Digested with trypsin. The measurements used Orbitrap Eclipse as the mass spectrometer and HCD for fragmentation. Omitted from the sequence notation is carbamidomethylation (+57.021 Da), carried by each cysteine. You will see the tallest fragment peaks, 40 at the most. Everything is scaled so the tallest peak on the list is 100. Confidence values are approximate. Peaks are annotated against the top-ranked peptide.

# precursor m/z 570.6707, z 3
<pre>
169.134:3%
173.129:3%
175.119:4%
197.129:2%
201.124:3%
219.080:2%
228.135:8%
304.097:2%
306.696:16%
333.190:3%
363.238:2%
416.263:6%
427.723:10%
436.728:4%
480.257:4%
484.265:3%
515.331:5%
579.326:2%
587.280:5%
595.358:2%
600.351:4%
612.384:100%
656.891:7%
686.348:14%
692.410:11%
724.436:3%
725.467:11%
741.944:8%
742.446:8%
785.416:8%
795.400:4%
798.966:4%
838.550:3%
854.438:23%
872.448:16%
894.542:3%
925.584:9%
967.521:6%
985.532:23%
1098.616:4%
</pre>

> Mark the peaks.
y1	175.119
y3	416.263
y4	515.331
y5	612.384
y5^2+	306.696
y6	725.467
y6^2+	363.238
y7	838.550
y8	925.584
b6	587.280
b7	686.348
b8	785.416
b9	872.448
b9^2+	436.728
b10	985.532
b11	1098.616
y5-NH3	595.358
b9-H2O	854.438
b9-H2O^2+	427.723
b10-H2O	967.521
b10-H2O^2+	484.265
internal PV-CO	169.134
internal SI-CO	173.129
internal PV	197.129
internal SI	201.124

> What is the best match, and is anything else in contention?
KGQSADVVSIIPVLQR
Assignment confidence: very high

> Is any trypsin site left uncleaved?
The enzyme failed to cut after K1, giving a count of 1.

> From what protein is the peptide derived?
ADP-sugar pyrophosphatase (Nudt5, A0A8C2LLD2), residues 55 to 70 (not unique: other genes encoding it, 1).

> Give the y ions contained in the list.
y1, y3, y4, y5, y6, y7 and y8.

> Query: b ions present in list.
b6, b7, b8, b9, b10 and b11.